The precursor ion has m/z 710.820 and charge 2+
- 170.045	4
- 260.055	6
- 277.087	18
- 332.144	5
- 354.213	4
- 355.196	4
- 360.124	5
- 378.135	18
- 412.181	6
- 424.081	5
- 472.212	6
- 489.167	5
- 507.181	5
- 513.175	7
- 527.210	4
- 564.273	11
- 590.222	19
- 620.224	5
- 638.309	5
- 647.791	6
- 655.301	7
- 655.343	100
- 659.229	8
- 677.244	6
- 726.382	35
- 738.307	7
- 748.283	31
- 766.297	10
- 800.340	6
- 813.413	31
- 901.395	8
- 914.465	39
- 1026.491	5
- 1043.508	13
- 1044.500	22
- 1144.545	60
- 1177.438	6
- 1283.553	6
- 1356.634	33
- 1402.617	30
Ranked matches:
  M[+15.9949]ETETSAPGEQPK: almost certain
Molecular formula: C57H93N15O25S
Monoisotopic mass: 1419.6188 Da
Bonds covered: 6 of 12
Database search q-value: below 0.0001
From protein: Electrogenic sodium bicarbonate cotransporter 1 (SLC4A4, Q9Y6R1)
Position in protein: 857-869
Species: Homo sapiens
Precursor neutral mass: 1419.625 Da
What each peak is: 655.34: y6, 1144.55: y11, 914.47: y9, 726.38: y7, 813.41: y8, 748.28: b7-H2O, 590.22: b5-H2O, 277.09: b2, 378.14: b3, 1043.51: y10, 564.27: y11-NH3²⁺, 766.30: b7, 677.24: b6-H2O, 1026.49: y10-NH3, 489.17: b4-H2O, 507.18: b4, 360.12: b3-H2O, 354.21: y3-H2O, 355.20: y3-NH3

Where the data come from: The biological material was derived from Homo sapiens. Sample details: material: cerebral cortex; clinical group: Alzheimer disease; extract: sarkosyl-insoluble fraction. Digest: trypsin. The experiment used timsTOF Pro as its mass spectrometer.